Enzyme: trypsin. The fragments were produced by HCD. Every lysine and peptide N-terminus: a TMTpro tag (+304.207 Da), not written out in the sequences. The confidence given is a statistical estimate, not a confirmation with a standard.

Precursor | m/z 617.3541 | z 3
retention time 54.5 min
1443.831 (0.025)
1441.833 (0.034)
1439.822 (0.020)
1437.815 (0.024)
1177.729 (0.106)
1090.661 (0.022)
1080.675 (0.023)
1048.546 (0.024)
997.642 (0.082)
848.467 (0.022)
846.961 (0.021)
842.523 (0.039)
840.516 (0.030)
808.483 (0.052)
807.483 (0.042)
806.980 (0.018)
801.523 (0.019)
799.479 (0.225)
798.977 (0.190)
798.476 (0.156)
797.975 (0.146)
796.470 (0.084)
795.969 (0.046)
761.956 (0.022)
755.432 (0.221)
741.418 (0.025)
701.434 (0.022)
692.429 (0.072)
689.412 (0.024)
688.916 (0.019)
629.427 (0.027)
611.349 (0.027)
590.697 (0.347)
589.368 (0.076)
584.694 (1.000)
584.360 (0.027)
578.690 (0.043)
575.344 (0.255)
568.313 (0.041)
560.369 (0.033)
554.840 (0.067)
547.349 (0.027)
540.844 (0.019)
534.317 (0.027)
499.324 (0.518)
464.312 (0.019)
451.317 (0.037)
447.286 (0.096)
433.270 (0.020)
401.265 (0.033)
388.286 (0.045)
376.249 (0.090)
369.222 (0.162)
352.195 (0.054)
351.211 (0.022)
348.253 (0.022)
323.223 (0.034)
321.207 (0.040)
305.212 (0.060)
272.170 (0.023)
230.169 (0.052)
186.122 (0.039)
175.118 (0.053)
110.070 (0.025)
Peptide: AAQPT[+79.9663]PVKPPR 0.99
Chemical formula: C68[13C]14H139N18[15N]4O23P
Theoretical neutral mass: 1849.0472 Da
Intensity explained: 59%
Annotated peaks: y1 175.118 | y2 272.170 | cleaved tag 305.212 | a1 348.253 | y3-H2O 351.211 | y3-NH3 352.195 | y3 369.222 | b1 376.249 | y4 2+ 401.265 | b2 447.286 | y6 2+ 499.324 | y7-H3PO4 2+ 540.844 | a3 547.349 | b3 575.344 | precursor-H3PO4 3+ 584.694 | y8-H3PO4 2+ 589.368 | precursor-H2O 3+ 611.349 | internal-PVK 629.427 | y10-H3PO4 2+ 688.916 | y10-H3PO4 2+ isotope 689.412 | b8-H3PO4 2+ 692.429 | b8 2+ 741.418 | b5-H3PO4 755.432 | y4 801.523 | y6 997.642 | y7-H3PO4 1080.675 | y8-H3PO4 1177.729